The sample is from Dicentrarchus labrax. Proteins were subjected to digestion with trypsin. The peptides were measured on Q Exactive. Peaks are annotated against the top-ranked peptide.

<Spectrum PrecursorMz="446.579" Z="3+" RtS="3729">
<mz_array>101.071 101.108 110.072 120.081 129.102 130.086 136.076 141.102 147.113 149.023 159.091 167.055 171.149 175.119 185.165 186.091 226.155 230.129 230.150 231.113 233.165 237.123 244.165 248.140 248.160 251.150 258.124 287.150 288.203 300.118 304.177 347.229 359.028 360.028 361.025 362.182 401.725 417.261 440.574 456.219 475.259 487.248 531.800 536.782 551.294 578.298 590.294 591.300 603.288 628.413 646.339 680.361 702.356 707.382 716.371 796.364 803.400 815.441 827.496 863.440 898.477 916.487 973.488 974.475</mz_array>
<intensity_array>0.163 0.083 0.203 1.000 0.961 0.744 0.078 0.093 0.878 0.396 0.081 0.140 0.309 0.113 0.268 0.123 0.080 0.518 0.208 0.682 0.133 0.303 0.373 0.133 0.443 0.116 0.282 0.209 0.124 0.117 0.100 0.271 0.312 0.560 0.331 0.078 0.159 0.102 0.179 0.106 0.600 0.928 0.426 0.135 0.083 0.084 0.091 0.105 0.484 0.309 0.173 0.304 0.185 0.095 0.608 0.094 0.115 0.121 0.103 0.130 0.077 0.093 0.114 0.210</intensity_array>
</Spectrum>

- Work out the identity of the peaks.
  {"y1": 147.113, "y2": 248.160, "y3": 347.229, "y6": 646.339, "y7++": 401.725, "y8++": 475.259, "y9++": 531.800, "y1-H2O": 129.102, "y1-NH3": 130.086, "y2-H2O": 230.150, "b2-H2O": 258.124, "b8-H2O": 973.488, "b8-NH3": 974.475, "b8-H2O++": 487.248, "b9-H2O++": 536.782, "a1": 101.071, "a2": 248.140, "parent-H2O+++": 440.574, "internal-PSD": 300.118, "internal-FR": 304.177, "internal-LFR": 417.261, "internal-RPSD": 456.219, "imm K": 101.108, "imm F": 120.081}

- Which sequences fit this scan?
  QFLFRPSDVTK
Est. probability: 99%

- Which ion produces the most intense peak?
  m/z 120.081 = imm F; the immonium ion of phenylalanine.

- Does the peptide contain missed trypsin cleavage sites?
  None were missed.

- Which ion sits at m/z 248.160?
  That's y2 at m/z 248.160, in other words the last 2 residues (TK), charge 1+.

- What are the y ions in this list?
  y1, y2, y3, y6, y7, y8 and y9.